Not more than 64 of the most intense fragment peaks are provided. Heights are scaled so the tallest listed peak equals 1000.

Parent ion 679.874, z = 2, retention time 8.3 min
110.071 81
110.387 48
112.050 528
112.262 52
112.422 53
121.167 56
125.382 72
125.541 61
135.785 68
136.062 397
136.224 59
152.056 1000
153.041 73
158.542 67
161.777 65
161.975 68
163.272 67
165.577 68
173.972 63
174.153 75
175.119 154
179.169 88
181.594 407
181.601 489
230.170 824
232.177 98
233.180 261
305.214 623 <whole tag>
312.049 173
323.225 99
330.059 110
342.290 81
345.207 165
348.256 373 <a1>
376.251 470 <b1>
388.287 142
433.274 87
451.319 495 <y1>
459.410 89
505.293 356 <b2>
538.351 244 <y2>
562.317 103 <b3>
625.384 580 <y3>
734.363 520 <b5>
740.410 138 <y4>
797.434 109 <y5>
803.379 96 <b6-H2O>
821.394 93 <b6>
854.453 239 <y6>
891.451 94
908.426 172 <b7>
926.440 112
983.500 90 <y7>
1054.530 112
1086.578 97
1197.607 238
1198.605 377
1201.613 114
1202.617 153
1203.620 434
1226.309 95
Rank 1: [TMTpro]-AEGGDSSK[TMTpro]
Estimated probability: 99%
Modified residues: a TMTpro tag on the N-terminus and a TMTpro tag on K8 | Chemical formula: C44[13C]14H97N11[15N]4O21 | Theoretical neutral mass: 1357.7335 Da | Explained intensity: 37% | Protein match: Probable ATP-dependent RNA helicase DDX46 (Ddx46, Q569Z5)

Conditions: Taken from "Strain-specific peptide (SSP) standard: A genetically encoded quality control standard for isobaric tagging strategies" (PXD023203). The sample derives from Mus musculus. Experimental condition: material: liver; mixed channels: liver from 8 mouse strains (129S1/SvImJ, A/J, C57BL/6J, CAST/EiJ, NOD/ShiLtJ, NZO/HlLtJ, PWK/PhJ, WSB/EiJ). The proteins were cleaved with trypsin. Which instrument and fragmentation? Orbitrap Eclipse and HCD.